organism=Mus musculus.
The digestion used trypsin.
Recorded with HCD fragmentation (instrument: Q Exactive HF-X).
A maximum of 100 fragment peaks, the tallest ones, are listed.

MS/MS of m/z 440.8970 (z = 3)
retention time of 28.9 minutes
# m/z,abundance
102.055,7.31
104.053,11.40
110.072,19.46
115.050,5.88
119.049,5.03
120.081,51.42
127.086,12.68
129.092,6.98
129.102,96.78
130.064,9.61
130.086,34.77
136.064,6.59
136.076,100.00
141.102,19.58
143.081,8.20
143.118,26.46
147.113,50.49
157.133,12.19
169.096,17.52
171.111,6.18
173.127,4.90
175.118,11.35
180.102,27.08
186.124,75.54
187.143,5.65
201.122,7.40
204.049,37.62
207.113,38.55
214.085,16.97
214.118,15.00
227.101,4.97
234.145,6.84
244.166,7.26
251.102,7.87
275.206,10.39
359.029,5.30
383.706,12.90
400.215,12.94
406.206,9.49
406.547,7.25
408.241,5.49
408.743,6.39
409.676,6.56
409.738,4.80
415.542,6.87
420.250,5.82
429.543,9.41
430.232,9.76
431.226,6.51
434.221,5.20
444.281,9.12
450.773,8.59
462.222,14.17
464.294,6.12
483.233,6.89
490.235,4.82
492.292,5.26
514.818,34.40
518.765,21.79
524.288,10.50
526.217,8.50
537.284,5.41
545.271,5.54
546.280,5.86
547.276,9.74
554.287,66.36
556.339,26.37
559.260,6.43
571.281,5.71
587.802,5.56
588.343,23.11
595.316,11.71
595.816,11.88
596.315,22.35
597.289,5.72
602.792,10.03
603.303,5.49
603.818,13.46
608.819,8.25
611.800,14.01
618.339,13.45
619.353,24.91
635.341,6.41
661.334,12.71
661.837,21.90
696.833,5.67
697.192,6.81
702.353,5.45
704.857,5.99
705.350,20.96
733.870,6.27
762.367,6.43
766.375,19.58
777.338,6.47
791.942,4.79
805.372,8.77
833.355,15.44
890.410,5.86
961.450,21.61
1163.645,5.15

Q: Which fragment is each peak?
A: 147.113 y1, 275.206 y2, 537.284 y4, 462.222 y7^2+, 518.765 y8^2+, 554.287 y9^2+, 603.818 y10^2+, 214.118 b2, 129.102 y1-18, 130.086 y1-17, 545.271 y9-18^2+, 595.316 y10-17^2+, 766.375 b7-18, 186.124 a2, 104.053 immonium M, 595.816 y10-17^2+ M+1

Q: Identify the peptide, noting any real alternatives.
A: NVALDRDMMKK (very strong)

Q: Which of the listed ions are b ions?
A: b2.